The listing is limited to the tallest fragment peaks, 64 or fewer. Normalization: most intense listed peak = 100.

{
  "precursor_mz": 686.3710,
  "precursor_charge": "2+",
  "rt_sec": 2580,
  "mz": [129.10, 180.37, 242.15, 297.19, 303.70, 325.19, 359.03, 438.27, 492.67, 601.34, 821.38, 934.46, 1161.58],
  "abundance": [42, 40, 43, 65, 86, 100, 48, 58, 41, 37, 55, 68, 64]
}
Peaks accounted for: y7 at 821.38; y8 at 934.46; y11 at 1161.58; b4 at 325.19; b5 at 438.27
Hits:
- IPGGIIEDSCVLR	highly likely
Modified residues: none; Chemical formula: C59H102N16O19S; Calculated monoisotopic mass: 1370.7228 Da; Share of listed intensity explained: 46%; Taxon: Homo sapiens; Precursor neutral mass: 1370.727 Da; Order not fixed by the main ion series: I1-P2, E7-R13

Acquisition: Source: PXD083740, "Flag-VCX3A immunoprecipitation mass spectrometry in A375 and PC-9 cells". Sample: Homo sapiens. Sample details: material: nuclear extract; genotype: doxycycline-inducible 3xFlag-VCX3A; extract: anti-Flag immunoprecipitate. Digested with trypsin. The instrument was Q Exactive HF, and the fragmentation method was HCD.